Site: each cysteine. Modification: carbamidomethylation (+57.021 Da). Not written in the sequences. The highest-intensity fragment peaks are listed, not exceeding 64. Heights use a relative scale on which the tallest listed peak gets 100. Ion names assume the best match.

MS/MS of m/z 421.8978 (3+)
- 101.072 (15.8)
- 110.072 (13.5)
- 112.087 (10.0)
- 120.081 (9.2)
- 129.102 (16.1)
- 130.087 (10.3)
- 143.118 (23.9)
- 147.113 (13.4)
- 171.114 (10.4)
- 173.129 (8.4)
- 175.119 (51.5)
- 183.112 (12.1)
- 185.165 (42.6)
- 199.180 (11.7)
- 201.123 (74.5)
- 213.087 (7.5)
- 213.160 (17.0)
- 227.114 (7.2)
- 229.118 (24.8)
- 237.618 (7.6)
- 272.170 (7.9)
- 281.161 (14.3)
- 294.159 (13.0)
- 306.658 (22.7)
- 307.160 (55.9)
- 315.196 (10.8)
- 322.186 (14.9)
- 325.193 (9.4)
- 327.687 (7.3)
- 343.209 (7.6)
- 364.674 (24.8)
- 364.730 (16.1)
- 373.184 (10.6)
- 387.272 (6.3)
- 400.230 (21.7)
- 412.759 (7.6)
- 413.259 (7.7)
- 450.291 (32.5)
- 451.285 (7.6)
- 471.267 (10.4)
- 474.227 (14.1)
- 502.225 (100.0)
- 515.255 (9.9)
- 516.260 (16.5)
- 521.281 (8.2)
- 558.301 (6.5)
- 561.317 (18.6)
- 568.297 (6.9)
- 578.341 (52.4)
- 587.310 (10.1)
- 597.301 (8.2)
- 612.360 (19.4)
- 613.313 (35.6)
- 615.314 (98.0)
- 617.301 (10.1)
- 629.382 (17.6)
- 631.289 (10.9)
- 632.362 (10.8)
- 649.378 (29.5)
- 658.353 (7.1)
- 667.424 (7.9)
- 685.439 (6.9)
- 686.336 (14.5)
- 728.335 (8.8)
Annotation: 101.072 [Q immonium] | 112.087 [R-NH3 immonium] | 120.081 [F immonium] | 129.102 [y1-H2O] | 130.087 [y1-NH3] | 147.113 [y1] | 227.114 [b2-NH3] | 281.161 [y4-NH3++] | 325.193 [y5++] | 373.184 [b3] | 474.227 [a4] | 502.225 [b4] | 561.317 [y4-NH3] | 578.341 [y4] | 597.301 [b5-H2O] | 615.314 [b5] | 649.378 [y5]
Peptide call: SREELAQFRK (near certain, 99%)
Elemental formula: C54H90N18O17; Theoretical neutral mass: 1262.6731 Da; Mass error: -1.2 ppm; Matched intensity: 36%; Bonds covered: 5 of 9; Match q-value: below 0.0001; Protein match: Helicase (FRAAL0248, Q0RU19); Position in protein: 1100-1109; Stretches of unproven order: S1-E3, Q7-R9

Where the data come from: The sample material stems from Frankia alni ACN14a. Proteomic profiling of the nitrogen-fixing actinobacterium Frankia alni ACN14a to define proteins involved in its molecular dialogue with its actinorhizal plant host. Digestion was done with trypsin. Data acquired on Q Exactive.